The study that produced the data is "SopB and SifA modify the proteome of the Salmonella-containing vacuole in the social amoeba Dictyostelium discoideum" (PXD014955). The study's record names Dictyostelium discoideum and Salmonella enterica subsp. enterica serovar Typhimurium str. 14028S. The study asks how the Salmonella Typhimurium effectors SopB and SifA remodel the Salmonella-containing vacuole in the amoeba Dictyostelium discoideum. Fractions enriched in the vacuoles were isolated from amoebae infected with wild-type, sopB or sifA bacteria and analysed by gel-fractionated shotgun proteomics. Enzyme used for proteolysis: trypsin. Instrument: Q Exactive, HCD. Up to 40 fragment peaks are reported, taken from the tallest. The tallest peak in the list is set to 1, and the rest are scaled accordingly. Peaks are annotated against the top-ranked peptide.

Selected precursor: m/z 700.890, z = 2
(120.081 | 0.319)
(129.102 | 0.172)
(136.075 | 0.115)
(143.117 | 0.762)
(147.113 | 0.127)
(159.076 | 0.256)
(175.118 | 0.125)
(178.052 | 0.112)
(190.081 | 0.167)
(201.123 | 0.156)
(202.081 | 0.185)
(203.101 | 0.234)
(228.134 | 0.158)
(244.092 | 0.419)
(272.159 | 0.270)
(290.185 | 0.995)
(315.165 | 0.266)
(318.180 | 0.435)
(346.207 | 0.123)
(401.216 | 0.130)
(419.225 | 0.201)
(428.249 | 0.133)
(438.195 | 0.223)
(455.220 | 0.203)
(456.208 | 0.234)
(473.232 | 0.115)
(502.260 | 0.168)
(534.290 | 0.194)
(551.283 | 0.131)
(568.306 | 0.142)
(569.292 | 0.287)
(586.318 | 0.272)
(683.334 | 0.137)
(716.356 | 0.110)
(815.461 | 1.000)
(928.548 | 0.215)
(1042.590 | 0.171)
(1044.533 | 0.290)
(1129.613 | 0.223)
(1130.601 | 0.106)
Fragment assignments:
815.461: y9+
569.292: b6-NH3+
586.318: b6+
272.159: b3+
315.165: int LSN
159.076: b2+
456.208: b5-NH3+
1129.613: y12+
928.548: y10+
455.220: b5-H2O+
534.290: y6+
129.102: y1-H2O+
1042.590: y11+
201.123: y2-NH3+
568.306: b6-H2O+
428.249: int LSNI
147.113: y1+
346.207: y4+
473.232: b5+
Proposed peptides: {"SALSNIIPASTGAAK": 0.99}
Modifications: none; Molecular formula: C60H105N17O21; Calculated mass: 1399.7671 Da; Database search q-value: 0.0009; Protein match: Glyceraldehyde-3-phosphate dehydrogenase (gpdA, Q94469); Observed mass: 1399.765 Da